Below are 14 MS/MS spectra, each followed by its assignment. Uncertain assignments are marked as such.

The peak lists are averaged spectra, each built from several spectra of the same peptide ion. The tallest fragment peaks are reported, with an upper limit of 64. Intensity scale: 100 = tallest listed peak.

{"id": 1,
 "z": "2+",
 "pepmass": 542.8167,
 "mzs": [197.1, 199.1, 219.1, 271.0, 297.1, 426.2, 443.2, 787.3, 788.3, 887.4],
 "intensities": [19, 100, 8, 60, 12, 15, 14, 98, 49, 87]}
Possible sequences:
  VVVNAWALGR: possible, 60%
  something unlisted: possible, 40%
Assigned peaks:
787.3  y7
199.1  b2
788.3  y7 13C

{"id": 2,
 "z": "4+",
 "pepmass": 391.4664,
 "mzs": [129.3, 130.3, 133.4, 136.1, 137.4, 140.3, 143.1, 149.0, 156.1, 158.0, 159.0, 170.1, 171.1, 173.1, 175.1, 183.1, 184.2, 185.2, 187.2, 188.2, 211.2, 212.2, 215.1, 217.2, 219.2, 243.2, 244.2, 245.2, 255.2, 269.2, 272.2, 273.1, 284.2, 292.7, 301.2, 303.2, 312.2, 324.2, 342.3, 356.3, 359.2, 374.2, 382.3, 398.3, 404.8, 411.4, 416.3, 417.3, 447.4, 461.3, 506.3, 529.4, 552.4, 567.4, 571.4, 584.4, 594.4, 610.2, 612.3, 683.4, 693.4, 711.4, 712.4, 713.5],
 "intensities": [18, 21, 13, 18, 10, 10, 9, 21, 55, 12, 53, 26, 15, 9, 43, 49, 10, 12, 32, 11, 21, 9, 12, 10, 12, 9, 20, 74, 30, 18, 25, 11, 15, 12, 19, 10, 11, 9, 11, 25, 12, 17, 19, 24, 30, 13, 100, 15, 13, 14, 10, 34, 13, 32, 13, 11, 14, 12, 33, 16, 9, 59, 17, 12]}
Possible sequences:
  YHSSHVPLILGSPR: confident, 99%
Mods: none
Assigned peaks:
175.1  y1
272.2  y2
359.2  y3
416.3  y4
529.4  y5
301.2  b2
612.3  b5
711.4  b6
356.3  b6++
404.8  b7++
461.3  b8++
255.2  y2-NH3
398.3  y4-H2O
693.4  b6-H2O
683.4  a6
417.3  y4 13C
712.4  b6 13C

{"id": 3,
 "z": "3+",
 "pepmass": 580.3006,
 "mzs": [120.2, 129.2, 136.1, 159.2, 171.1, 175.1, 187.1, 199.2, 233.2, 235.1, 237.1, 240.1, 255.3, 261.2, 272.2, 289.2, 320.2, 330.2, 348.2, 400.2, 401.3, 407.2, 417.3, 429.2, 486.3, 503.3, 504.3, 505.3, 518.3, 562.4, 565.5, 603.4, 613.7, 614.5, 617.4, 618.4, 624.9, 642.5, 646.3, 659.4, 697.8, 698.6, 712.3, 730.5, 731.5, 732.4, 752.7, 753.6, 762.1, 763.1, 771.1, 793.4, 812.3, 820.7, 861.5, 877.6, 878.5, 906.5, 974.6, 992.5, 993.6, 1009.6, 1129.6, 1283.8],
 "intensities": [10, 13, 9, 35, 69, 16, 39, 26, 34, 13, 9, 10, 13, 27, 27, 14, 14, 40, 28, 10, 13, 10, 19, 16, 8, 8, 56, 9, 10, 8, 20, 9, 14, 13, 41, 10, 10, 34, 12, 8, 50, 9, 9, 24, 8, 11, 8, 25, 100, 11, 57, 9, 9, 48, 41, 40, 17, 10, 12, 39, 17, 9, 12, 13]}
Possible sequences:
  VVEQGPHDFLLSQGGR: confident, 99%
Mods: none
Assigned peaks:
175.1  y1
289.2  y3
417.3  y4
504.3  y5
617.4  y6
730.5  y7
877.6  y8
992.5  y9
1129.6  y10
565.5  y10++
1283.8  y12
642.5  y12++
771.1  y14++
820.7  y15++
199.2  b2
1009.6  b9
272.2  y3-NH3
400.2  y4-NH3
486.3  y5-H2O
974.6  y9-H2O
762.1  y14-H2O++
171.1  a2
120.2  Imm-F
731.5  y7 13C
878.5  y8 13C
993.6  y9 13C

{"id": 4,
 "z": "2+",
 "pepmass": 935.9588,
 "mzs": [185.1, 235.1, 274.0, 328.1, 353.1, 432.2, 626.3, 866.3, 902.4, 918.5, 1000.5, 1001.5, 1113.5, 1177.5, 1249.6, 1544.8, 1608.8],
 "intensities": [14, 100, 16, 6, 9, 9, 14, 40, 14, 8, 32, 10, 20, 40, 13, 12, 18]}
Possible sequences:
  YVGDTSALVVM(ox)DSQIEK: possible, 60%
  something unlisted: possible, 40%
Assigned peaks:
866.3  y7
1177.5  y10
1608.8  y15
1249.6  b12-H2O
235.1  a2

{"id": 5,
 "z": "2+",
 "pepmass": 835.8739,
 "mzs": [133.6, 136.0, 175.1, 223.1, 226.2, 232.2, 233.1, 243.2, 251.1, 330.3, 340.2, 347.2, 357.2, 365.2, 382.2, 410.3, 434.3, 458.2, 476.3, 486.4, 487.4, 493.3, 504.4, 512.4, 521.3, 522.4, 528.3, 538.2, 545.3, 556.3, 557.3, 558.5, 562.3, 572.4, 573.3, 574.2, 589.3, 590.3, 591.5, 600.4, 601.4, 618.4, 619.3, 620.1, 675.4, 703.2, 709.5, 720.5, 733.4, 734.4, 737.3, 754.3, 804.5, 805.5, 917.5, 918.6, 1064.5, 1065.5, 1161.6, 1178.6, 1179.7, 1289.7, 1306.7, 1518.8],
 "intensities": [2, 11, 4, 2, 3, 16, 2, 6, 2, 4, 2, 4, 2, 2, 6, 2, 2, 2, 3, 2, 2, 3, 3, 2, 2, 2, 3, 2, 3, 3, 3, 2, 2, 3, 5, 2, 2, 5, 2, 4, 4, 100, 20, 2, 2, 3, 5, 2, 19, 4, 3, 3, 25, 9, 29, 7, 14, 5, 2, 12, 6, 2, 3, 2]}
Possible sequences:
  YSNQNFLADPSSDGR: confident, 99%
Mods: none
Assigned peaks:
175.1  y1
232.2  y2
434.3  y4
521.3  y5
618.4  y6
733.4  y7
804.5  y8
917.5  y9
1064.5  y10
1178.6  y11
251.1  b2
365.2  b3
493.3  b4
754.3  b6
330.3  y3-NH3
600.4  y6-H2O
1161.6  y11-NH3
1289.7  y12-NH3
476.3  b4-NH3
589.3  b5-H2O
590.3  b5-NH3
737.3  b6-NH3
223.1  a2
591.5  b5-NH3 13C
619.3  y6 13C
734.4  y7 13C
805.5  y8 13C
918.6  y9 13C
1065.5  y10 13C
1179.7  y11 13C

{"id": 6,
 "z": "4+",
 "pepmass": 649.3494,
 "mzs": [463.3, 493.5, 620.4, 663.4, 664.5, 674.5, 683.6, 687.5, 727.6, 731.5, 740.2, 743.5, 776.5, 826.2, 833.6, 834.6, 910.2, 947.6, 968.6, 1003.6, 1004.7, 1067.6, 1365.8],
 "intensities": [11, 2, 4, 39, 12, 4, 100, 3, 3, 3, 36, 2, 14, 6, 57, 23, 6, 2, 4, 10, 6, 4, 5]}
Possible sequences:
  YLHSNDTHVVAGALLGIGIVTC(cam)GVK: probable, 90%
Mods: carbamidomethylation on C22
Assigned peaks:
463.3  y4
663.4  y6
776.5  y7
833.6  y8
1003.6  y10
968.6  b8
1067.6  b9
1365.8  b13
683.6  b13++
740.2  b14++
910.2  b18++
674.5  b13-H2O++
664.5  y6 13C
834.6  y8 13C
1004.7  y10 13C

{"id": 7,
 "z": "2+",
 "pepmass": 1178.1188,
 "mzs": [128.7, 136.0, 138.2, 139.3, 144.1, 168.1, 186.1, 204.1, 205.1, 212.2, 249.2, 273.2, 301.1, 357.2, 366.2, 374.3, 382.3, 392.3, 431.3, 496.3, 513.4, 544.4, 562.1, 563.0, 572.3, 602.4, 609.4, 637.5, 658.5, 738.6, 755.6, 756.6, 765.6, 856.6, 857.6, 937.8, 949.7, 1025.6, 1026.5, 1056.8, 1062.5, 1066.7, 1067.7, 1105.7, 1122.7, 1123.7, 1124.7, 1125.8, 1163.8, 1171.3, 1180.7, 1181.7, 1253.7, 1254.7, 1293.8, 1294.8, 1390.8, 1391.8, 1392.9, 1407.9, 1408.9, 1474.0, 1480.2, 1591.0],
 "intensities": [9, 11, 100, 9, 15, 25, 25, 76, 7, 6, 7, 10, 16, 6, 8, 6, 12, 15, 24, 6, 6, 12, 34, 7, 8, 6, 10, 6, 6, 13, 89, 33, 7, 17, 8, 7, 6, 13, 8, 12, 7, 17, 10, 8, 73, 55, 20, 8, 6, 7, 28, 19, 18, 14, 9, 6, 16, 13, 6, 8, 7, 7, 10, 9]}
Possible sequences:
  YLDLSNNQNLGGPLTPNIGNLK: confident, 99%
Mods: none
Assigned peaks:
431.3  y4
544.4  y5
658.5  y6
755.6  y7
856.6  y8
1066.7  y10
1123.7  y11
562.1  y11++
1180.7  y12
1293.8  y13
1407.9  y14
392.3  b3
1062.5  b9
738.6  y7-NH3
1105.7  y11-H2O
1163.8  y12-NH3
1390.8  y14-NH3
249.2  a2
756.6  y7 13C
857.6  y8 13C
1067.7  y10 13C
1124.7  y11 13C
1181.7  y12 13C
1294.8  y13 13C
1391.8  y14-NH3 13C
1408.9  y14 13C

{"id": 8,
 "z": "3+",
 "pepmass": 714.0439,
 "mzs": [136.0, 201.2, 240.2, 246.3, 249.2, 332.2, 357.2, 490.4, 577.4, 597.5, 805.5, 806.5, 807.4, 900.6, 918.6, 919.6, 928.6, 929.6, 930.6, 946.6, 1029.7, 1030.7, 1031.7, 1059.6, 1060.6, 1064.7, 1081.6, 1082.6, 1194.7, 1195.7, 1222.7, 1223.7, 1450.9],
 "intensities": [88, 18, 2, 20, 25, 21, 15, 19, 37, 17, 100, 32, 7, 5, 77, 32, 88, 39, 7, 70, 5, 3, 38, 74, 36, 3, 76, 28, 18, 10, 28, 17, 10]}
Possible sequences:
  VRDLLDFSIYLDISN(deam)EVK: confident, 99%
Mods: deamidation on N15
Assigned peaks:
246.3  y2
490.4  y4
577.4  y5
805.5  y7
918.6  y8
1081.6  y9
1194.7  y10
597.5  b5
946.6  b8
1059.6  b9
1222.7  b10
1450.9  b12
900.6  y8-H2O
1064.7  y9-NH3
928.6  b8-H2O
357.2  b6++ or y3-H2O
136.0  Imm-Y
806.5  y7 13C
919.6  y8 13C
929.6  b8-H2O 13C
1060.6  b9 13C
1082.6  y9 13C
1195.7  y10 13C
1223.7  b10 13C

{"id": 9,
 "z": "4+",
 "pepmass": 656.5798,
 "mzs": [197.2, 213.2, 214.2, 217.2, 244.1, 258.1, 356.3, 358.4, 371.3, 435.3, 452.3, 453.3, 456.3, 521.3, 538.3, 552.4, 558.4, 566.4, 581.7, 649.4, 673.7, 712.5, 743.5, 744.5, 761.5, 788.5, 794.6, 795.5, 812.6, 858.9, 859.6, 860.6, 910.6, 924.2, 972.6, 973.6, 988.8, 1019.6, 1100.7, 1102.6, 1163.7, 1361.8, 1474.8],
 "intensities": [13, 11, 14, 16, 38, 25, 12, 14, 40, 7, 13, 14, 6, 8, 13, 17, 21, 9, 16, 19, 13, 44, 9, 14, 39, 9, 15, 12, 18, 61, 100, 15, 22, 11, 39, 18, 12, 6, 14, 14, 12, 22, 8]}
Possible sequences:
  YQIDQIEQMIAQDHVVHWELK: probable, 90%
Mods: none
From protein: Small ribosomal subunit protein uS13m (RPS13, P08977)
Residues: 51-71
Assigned peaks:
712.5  y5
910.6  y7
1361.8  y11
1474.8  y12
988.8  y16++
761.5  b6
371.3  y3-H2O
558.4  y4-NH3
743.5  b6-H2O
744.5  b6-NH3
794.6  y13-H2O++ or y6-NH3

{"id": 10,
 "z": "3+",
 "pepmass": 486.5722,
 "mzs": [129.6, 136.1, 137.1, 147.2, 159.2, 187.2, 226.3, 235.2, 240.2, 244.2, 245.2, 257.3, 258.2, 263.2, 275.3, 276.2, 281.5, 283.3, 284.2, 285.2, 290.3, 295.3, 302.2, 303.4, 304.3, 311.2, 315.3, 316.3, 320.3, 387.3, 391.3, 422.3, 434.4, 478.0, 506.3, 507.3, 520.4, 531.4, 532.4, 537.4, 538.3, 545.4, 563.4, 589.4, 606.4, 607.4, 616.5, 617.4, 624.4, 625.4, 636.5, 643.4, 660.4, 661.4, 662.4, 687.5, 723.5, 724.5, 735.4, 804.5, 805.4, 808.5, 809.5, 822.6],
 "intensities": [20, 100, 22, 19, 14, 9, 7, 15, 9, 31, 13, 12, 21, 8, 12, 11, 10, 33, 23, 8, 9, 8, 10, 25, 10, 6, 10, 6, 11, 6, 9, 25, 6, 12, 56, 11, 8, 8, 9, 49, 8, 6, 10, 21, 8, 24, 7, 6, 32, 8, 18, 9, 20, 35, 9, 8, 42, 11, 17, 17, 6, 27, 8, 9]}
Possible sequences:
  YRADTQSVDFQK: confident, 99%
Mods: none
Assigned peaks:
147.2  y1
275.3  y2
422.3  y3
537.4  y4
636.5  y5
723.5  y6
320.3  b2
391.3  b3
506.3  b4
607.4  b5
735.4  b6
822.6  b7
257.3  y2-H2O
258.2  y2-NH3
520.4  y4-NH3
302.2  b2-H2O
589.4  b5-H2O
804.5  b7-H2O
136.1  Imm-Y
507.3  b4 13C
538.3  y4 13C
724.5  y6 13C

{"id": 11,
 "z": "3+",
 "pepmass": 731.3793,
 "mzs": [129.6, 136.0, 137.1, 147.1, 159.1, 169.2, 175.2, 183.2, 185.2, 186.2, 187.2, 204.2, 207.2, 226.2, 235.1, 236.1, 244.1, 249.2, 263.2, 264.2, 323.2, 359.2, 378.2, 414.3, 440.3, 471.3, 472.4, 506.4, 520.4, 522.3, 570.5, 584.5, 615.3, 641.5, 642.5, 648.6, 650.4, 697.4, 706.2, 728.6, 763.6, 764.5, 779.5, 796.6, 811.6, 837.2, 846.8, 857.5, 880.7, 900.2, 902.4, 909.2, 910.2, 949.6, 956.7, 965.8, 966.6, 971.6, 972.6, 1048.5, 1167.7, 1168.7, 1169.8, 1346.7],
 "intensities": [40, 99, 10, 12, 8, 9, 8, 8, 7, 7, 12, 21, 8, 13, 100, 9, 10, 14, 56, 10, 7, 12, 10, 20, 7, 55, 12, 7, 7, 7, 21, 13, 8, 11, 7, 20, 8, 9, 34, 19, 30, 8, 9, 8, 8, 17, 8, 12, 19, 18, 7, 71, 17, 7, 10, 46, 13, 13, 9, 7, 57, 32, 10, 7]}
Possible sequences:
  VYIGSFN(deam)DKPVNESAVGPLGK: probable, 85%
  VYIGSFNDKPVN(deam)ESAVGPLGK: unlikely, 15%
Localization is not certain.
Mods: deamidation on N7
Assigned peaks (best match):
147.1  y1
204.2  y2
159.1  y3++
414.3  y4
471.3  y5
570.5  y6
641.5  y7
728.6  y8
857.5  y9
971.6  y10
1167.7  y12
584.5  y12++
648.6  y13++
706.2  y14++
763.6  y15++
837.2  y16++
880.7  y17++
909.2  y18++
965.8  y19++
263.2  b2
520.4  b5
186.2  y2-H2O
187.2  y2-NH3
900.2  y18-H2O++
956.7  y19-H2O++
235.1  a2
136.0  Imm-Y
472.4  y5 13C
972.6  y10 13C
1168.7  y12 13C

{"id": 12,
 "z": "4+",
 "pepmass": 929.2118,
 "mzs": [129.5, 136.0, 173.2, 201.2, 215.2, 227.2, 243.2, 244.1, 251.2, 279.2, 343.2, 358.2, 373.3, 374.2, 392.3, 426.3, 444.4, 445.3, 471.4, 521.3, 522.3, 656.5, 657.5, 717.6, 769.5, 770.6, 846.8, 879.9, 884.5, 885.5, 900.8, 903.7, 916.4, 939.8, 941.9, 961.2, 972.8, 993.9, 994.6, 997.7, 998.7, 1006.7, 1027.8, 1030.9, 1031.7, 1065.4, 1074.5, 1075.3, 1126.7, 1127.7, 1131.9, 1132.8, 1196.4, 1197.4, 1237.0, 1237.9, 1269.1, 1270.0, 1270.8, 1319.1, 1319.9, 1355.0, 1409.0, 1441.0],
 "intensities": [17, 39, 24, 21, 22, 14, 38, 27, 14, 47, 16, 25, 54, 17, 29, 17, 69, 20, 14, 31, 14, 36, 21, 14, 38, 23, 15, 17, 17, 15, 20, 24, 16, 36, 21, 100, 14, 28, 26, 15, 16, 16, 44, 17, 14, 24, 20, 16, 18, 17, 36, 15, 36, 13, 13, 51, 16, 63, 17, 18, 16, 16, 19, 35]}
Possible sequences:
  YDLELTVGDAVM(ox)EN(deam)SFLRPLGHLELDLPDAPEK: confident, 99%
Mods: oxidation on M12 and deamidation on N14
Assigned peaks:
373.3  y3
444.4  y4
656.5  y6
769.5  y7
884.5  y8
997.7  y9
1126.7  y10
900.8  y16++
1030.9  y18++
1074.5  y19++
1131.9  y20++
1196.4  y21++
1270.0  y22++
879.9  y23+++
1355.0  y24++
903.7  y24+++
941.9  y25+++
1441.0  y26++
961.2  y26+++
279.2  b2
392.3  b3
521.3  b4
1006.7  b9
1237.9  b22++
426.3  y4-H2O
251.2  a2
717.6  y13++ or b6-H2O
1065.4  y29+++ or y19-H2O++
136.0  Imm-Y
445.3  y4 13C
522.3  b4 13C
657.5  y6 13C
770.6  y7 13C

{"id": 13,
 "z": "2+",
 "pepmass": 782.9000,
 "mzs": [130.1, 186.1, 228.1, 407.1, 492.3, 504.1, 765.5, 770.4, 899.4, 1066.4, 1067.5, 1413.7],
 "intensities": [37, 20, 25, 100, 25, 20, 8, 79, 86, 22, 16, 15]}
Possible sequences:
  YEILM(ox)EAGVIDPAK: possible, 60%
  something unlisted: possible, 40%
Assigned peaks:
770.4  y8
899.4  y9
130.1  y1-NH3

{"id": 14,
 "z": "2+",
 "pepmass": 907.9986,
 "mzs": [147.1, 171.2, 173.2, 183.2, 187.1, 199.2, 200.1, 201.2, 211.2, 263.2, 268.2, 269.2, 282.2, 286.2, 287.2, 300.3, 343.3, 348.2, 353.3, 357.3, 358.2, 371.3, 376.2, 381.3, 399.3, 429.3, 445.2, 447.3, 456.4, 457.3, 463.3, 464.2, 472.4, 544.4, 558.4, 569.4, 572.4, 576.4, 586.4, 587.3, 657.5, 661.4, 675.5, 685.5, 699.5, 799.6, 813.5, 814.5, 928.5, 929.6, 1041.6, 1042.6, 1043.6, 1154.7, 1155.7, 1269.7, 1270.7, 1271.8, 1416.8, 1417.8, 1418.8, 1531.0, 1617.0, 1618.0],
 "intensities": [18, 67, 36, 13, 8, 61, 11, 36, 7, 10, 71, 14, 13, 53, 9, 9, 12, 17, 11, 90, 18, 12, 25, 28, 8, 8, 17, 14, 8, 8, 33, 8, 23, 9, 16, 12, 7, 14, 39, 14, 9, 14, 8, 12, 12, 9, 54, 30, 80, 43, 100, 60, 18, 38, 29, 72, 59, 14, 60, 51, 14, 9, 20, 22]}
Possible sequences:
  VVSLFDIIDNINDPLK: confident, 99%
Mods: none
Assigned peaks:
147.1  y1
357.3  y3
472.4  y4
586.4  y5
699.5  y6
813.5  y7
928.5  y8
1041.6  y9
1154.7  y10
1269.7  y11
1416.8  y12
1617.0  y14
199.2  b2
286.2  b3
399.3  b4
661.4  b6
268.2  b3-H2O
381.3  b4-H2O
171.2  a2
371.3  a4
358.2  y3 13C
587.3  y5 13C
814.5  y7 13C
929.6  y8 13C
1042.6  y9 13C
1155.7  y10 13C
1270.7  y11 13C
1417.8  y12 13C
1618.0  y14 13C

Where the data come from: The sample was sourced from Zea mays. How were the ions fragmented? By HCD. The fragment scans are low resolution (about ±0.5 m/z).